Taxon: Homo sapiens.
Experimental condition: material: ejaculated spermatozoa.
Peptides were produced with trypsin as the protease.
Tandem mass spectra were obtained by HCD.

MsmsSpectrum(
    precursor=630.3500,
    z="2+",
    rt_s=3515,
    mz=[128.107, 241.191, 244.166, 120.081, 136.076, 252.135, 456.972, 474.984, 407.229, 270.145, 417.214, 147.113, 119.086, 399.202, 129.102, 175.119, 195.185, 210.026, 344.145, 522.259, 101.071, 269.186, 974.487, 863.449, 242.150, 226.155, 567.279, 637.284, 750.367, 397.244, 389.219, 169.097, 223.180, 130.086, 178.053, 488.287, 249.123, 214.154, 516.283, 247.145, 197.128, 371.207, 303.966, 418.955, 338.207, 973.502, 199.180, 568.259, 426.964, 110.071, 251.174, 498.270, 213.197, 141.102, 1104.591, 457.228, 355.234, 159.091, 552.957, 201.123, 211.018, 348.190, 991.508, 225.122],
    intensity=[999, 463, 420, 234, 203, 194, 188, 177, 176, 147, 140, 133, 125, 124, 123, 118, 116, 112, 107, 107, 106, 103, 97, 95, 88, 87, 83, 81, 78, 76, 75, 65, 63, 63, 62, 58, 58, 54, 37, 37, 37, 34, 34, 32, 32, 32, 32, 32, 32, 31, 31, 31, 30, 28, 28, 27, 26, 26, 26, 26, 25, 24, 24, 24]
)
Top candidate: (+42.01)-IIQLLDDYPK, 0.99
Calculated mass: 1258.6809 Da
Precursor error: +3.6 ppm
Bonds covered: 9 of 9
Fragment ions: y1 147.113, y2 244.166, y3 407.229, y4 522.259, y5 637.284, y6 750.367, y7 863.449, y8 991.508, y9 1104.591, b2 269.186, b3 397.244, y1-H2O 129.102, y1-NH3 130.086, y2-H2O 226.155, y3-H2O 389.219, y8-H2O 973.502, y8-NH3 974.487, b2-H2O 251.174, a1 128.107, a2 241.191, int. IQ-CO 214.154, int. IQ 242.150, int. LDD 344.145, int. IQL 355.234, int. LLDD 457.228, imm. Q 101.071, imm. Y 136.076